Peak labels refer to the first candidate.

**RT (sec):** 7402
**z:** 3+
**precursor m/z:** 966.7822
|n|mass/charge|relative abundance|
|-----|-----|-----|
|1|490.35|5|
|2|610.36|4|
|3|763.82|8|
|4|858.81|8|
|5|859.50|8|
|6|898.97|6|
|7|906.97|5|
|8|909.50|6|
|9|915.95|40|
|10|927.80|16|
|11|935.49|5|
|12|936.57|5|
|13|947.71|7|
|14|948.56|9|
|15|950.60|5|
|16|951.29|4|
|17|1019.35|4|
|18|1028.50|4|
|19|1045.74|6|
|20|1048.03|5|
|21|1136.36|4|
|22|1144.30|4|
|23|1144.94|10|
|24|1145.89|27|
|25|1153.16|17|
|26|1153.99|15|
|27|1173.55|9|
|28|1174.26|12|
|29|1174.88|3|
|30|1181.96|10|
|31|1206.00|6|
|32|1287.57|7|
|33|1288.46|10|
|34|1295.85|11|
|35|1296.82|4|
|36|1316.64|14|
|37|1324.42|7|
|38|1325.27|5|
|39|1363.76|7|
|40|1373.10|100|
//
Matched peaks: b7 (610.36), y25+++ (763.82), y9 (859.50), y19++ (898.97), y20++ (927.80), y22++ (1019.35), y23++ (1048.03), y25++ (1144.94), y26++ (1173.55), y28++ (1287.57), y30-H2O++ (1363.76), y30++ (1373.10)
Best hit: GPP(ox)GPMGPPGLAGPPGESGREGAP(ox)GAEGSP(ox)GR (0.20); GPPGPMGPP(ox)GLAGPPGESGREGAP(ox)GAEGSP(ox)GR (0.05)
Measured neutral mass: 2897.325 Da

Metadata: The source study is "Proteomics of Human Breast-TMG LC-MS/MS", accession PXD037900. Protease for the digest: trypsin. Precursor fragmentation: CID. The fragment scans are low resolution (about ±0.5 m/z).